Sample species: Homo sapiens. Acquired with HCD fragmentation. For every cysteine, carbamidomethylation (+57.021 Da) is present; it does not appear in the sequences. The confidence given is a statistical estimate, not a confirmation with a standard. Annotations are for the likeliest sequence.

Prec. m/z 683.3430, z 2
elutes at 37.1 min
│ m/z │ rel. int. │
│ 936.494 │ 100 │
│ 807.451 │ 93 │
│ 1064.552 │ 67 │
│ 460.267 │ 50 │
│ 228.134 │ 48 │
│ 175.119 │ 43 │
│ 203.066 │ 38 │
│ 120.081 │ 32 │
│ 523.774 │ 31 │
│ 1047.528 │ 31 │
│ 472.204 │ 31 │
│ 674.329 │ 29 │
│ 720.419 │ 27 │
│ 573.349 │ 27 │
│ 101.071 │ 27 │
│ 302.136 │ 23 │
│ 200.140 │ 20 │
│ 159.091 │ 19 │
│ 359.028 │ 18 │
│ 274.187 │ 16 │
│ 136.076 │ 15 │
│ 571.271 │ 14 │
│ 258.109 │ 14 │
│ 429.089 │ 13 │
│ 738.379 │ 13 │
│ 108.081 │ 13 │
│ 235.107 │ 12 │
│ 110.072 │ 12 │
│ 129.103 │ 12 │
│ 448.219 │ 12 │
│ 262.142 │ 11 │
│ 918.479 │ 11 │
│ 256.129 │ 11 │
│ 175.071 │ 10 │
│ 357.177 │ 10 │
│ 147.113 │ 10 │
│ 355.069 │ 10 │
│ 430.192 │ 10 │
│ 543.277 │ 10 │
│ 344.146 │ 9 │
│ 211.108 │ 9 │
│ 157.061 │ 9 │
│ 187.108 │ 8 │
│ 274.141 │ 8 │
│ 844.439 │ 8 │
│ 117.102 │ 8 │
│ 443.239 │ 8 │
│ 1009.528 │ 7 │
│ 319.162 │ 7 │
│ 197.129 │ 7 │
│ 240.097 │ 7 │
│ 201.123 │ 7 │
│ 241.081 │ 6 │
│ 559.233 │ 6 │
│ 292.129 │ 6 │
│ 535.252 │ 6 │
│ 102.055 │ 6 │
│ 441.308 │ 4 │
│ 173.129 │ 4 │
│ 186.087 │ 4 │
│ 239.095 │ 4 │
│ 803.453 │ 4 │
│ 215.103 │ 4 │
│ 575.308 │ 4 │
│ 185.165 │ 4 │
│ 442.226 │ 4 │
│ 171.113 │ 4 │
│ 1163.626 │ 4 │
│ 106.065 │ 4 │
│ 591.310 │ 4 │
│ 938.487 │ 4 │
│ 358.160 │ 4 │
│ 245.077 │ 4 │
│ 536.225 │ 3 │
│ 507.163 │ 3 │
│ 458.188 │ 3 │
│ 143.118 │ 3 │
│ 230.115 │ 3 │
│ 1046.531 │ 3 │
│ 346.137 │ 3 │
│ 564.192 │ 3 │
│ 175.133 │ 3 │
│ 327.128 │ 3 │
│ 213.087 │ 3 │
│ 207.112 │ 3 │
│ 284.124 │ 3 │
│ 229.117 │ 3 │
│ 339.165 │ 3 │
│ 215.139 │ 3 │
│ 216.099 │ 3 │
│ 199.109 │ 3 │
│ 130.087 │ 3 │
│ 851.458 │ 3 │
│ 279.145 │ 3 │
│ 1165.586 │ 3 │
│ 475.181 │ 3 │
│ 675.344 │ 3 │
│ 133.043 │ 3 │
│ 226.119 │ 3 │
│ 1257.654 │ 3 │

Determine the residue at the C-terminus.
Arginine (R).

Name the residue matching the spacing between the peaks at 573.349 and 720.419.
Peak-to-peak difference 147.070; matches phenylalanine (F), residue mass 147.068.

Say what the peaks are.
175.119  y1 +R
274.187  y2 +V
460.267  y3 +W
573.349  y4 +I
720.419  y5 +F
807.451  y6 +S
936.494  y7 +E
1064.552  y8 +Q
1163.626  y9 +V
203.066  b2 +SD
302.136  b3 +V
430.192  b4 +Q
559.233  b5 +E
443.239  y3-NH3
918.479  y7-H2O
1046.531  y8-H2O
1047.528  y8-NH3
523.774  y8-H2O 2+
284.124  b3-H2O
175.071  a2
274.141  a3
187.108  int(DV-CO)
200.140  int(VQ-CO)
207.112  int(SF-CO)
215.103  int(DV)
228.134  int(VQ)
230.115  int(QE-CO)
235.107  int(SF)
240.097  int(QE-H2O)
258.109  int(QE)
339.165  int(VQE-H2O)
357.177  int(VQE)
472.204  int(DVQE)
101.071  Q immonium
102.055  E immonium
120.081  F immonium
159.091  W immonium

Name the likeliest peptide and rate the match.
1. SDVQESFIWVR, probability 99%

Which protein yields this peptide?
Splicing factor 3B subunit 3 (SF3B3, Q15393), residues 1003 to 1013.

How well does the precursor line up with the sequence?
Calculated m/z: 683.3435; error: -0.7 ppm.